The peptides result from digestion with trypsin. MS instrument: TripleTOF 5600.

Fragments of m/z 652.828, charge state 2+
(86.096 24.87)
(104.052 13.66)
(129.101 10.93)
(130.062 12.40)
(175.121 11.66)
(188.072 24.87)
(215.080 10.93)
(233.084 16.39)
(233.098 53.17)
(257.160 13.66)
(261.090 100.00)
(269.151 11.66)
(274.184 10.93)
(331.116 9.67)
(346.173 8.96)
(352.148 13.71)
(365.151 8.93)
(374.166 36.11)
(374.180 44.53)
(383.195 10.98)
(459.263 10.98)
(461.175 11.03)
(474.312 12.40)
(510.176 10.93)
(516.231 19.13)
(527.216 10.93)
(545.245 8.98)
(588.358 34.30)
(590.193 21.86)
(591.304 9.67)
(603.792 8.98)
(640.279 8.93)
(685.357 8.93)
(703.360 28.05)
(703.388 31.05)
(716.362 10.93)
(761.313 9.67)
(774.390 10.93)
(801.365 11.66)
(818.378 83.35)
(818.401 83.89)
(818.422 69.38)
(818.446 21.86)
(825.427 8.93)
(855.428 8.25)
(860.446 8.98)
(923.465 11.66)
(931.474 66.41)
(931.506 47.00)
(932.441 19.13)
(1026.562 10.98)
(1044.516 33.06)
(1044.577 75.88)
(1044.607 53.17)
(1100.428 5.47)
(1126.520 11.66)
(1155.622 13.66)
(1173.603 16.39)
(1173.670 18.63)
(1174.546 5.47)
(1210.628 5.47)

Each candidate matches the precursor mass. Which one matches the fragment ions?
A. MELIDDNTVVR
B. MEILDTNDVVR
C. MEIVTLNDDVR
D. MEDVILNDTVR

The answer is MELIDDNTVVR, option A. Matching b and y ions: 11 for A, 9 for B, 7 for C and 5 for D.

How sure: near certain
Marked peaks:
imm L/I	86.096
imm M	104.052
y1+	175.121
a2+	233.098
y2-NH3+	257.160
b2+	261.090
y2+	274.184
a3+	346.173
b3+	374.180
y4+	474.312
y5+	588.358
y6-H2O+	685.357
y6+	703.360
y7-NH3+	801.365
y7+	818.401
y8+	931.474
y9-H2O+	1026.562
y9+	1044.577
y10-H2O+	1155.622
y10+	1173.603